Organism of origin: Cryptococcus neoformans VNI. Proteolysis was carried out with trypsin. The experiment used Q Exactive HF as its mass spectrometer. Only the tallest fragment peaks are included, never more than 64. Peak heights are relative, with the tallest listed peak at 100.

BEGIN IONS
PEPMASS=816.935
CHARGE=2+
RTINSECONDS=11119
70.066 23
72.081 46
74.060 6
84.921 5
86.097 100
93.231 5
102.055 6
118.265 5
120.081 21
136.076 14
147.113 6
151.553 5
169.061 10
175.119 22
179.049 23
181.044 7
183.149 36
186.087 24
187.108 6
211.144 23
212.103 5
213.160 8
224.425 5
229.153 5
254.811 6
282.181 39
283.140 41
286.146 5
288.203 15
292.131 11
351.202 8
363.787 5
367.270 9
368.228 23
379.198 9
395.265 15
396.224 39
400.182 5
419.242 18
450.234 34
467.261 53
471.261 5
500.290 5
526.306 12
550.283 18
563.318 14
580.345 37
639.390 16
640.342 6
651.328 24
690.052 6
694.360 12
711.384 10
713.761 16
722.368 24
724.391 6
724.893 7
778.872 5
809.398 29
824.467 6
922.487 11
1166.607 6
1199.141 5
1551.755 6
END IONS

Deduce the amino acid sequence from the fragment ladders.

Neutral precursor mass: 1631.855 Da, from m/z 816.935 at charge 2+.

y fragments, read from the C-terminus, starting with one water and one proton (19.018):
y1 175.119: +156.101 = R
y2 288.203: +113.084 = L/I
y3 419.242: +131.039 = M
y4 550.283: +131.041 = M
y5 651.328: +101.045 = T
y6 722.368: +71.040 = A
y7 809.398: +87.030 = S
y8 922.487: +113.089 = L/I
y10 1166.607: +244.120 = tentatively F + P, or L/I + M, order unknown
Going from the last y ion to the whole peptide (MH+): 466.26 = residues not identified by this step

The b ladder begins at 1.007 (a proton) and is read from the N-terminus:
b2 186.087: +185.080 = tentatively A + N, or G + Q, order unknown
b3 283.140: +97.053 = P
b4 396.224: +113.084 = L/I
b5 467.261: +71.037 = A
b6 580.345: +113.084 = L/I
b7 711.384: +131.039 = M
b8 824.467: +113.083 = L/I

These steps get as far as (185.080 Da)PLALMLSATMMLR, leaving the gaps open. L stands for leucine or isoleucine, which have the same mass.

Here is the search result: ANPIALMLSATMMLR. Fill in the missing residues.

185.080 Da is AN, whose residues add up to 185.080.
Total: 1631.856 Da calculated, 1631.855 Da from the precursor.

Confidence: confident, 99%
Fragment matches: y1 = 175.119, y2 = 288.203, y3 = 419.242, y4 = 550.283, y5 = 651.328, y6 = 722.368, y7 = 809.398, y8 = 922.487, y10 = 1166.607, y13^2 = 724.391, b2 = 186.087, b3 = 283.140, b4 = 396.224, b5 = 467.261, b6 = 580.345, b7 = 711.384, b8 = 824.467, b2-NH3 = 169.061, b4-NH3 = 379.198, b5-NH3 = 450.234, b6-NH3 = 563.318, b7-NH3 = 694.360, a4 = 368.228, int. PI-CO = 183.149, int. PI = 211.144, int. NP = 212.103, int. PIA = 282.181, int. PIAL = 395.265, int. PIALM = 526.306, int. PIALML = 639.390, imm(P) = 70.066, imm(T) = 74.060, imm(L/I) = 86.097, y13^2 M+1 = 724.893